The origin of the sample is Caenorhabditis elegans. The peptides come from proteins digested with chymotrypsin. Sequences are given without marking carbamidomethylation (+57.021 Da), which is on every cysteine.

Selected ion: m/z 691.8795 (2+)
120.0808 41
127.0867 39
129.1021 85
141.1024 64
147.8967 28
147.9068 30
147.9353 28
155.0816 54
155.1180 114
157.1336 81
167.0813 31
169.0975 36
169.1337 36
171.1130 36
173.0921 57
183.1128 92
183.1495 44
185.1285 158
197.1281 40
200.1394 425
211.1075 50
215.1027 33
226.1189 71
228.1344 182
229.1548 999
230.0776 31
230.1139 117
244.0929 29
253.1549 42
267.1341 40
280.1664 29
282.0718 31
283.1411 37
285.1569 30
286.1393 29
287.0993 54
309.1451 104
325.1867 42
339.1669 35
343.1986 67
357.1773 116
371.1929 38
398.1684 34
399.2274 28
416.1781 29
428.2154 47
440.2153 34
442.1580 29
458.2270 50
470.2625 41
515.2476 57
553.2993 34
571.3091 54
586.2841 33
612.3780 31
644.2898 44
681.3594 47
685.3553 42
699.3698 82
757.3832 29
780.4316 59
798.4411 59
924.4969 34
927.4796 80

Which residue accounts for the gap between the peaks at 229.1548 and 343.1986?
Gap 114.0438: asparagine (N), residue mass 114.0429.

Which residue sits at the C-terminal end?
Leucine or isoleucine (L/I)

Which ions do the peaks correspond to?
y(2) = 229.1548, y(3) = 343.1986, b(2) = 185.1285, b(4) = 399.2274, b(5) = 470.2625, b(6) = 571.3091, b(7) = 699.3698, b(8) = 798.4411, b(9) = 927.4796, y(3)-H2O = 325.1867, b(6)-H2O = 553.2993, b(7)-H2O = 681.3594, b(8)-H2O = 780.4316, a(2) = 157.1336, int. AVD = 286.1393, int. QVE-H2O = 339.1669, int. QVE = 357.1773, int. DATQ = 416.1781, int. TQVE = 458.2270

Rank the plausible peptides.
{"IAVDATQVEINPL": "near certain, 99%"}

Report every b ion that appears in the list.
b2, b4, b5, b6, b7, b8 and b9.

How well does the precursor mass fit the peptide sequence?
Calculated m/z 691.8799 implies an error of -0.6 ppm.